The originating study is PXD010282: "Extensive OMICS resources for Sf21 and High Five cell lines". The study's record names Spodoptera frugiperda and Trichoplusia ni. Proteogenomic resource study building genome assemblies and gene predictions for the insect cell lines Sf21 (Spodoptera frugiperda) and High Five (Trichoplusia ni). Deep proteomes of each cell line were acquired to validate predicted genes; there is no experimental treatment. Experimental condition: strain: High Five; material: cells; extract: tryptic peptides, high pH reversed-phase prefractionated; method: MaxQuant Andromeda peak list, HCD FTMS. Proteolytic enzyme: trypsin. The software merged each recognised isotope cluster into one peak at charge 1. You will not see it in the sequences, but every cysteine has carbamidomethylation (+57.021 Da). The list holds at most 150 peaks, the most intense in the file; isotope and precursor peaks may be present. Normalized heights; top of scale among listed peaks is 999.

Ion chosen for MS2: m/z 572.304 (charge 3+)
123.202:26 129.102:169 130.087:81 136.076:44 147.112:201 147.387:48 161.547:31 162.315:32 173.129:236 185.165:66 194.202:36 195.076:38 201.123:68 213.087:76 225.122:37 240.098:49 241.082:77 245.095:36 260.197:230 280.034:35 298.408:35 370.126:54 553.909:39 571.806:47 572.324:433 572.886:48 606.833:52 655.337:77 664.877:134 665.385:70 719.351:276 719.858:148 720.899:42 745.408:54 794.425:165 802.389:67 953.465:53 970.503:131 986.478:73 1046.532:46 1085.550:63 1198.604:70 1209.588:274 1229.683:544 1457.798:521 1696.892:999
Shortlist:
- QEEVSRIQQEVELK, tentative
- QEEVSRIQQEVEIK, tentative
I/L variants: identical fragment masses.
Peak annotations (first sequence): y10+ 1229.683, y12+ 1457.798, b12-H2O++ 719.351, b10-H2O+ 1209.588, y2+ 260.197, y1+ 147.112, y1-H2O+ 129.102, b12-H2O++ iso1 719.858, y11++ 664.877, y1-NH3+ 130.087, b2-NH3+ 241.082, y11++ iso1 665.385, b3-NH3+ 370.126, y6+ 745.408, b8-NH3+ 953.465, y10-NH3++ 606.833, b2-H2O+ 240.098